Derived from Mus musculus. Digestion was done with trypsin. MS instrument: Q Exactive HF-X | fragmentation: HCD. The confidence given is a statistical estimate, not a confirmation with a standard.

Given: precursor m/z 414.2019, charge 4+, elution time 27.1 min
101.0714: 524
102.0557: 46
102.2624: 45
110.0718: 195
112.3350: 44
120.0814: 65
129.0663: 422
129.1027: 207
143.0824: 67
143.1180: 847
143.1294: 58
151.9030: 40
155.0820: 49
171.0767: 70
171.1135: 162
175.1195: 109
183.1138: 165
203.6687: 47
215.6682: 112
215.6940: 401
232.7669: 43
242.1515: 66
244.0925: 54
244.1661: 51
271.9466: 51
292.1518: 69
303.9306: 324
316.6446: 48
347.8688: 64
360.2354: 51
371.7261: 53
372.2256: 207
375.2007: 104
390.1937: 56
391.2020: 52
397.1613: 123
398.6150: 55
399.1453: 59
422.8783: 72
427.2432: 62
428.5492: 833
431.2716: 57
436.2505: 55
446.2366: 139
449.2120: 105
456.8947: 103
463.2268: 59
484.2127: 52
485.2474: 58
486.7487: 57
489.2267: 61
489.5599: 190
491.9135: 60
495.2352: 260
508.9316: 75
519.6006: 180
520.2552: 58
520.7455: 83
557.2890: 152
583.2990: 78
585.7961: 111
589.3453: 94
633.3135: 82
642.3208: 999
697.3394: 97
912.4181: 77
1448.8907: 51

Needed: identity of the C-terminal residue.
R = arginine.

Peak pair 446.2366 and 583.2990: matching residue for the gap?
The match is histidine (H): gap 137.0624, residue mass 137.0589.

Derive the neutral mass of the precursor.
1652.778 Da, i.e. (m/z − 1.00728) × 4.

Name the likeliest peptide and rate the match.
GLDSNKNEVNHAAER - 90%

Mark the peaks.
143.1180: a2, 495.2352: y13(3+), 110.0718: imm H, 171.1135: b2, 446.2366: y4, 175.1195: y1, 375.2007: y3, 456.8947: y12(3+), 697.3394: y6, 583.2990: y5, 292.1518: y5(2+), 463.2268: y8(2+), 520.2552: y9(2+), 390.1937: y7-NH3(2+), 102.0557: imm E

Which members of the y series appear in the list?
y1, y3, y4, y5, y6, y8, y9, y12 and y13.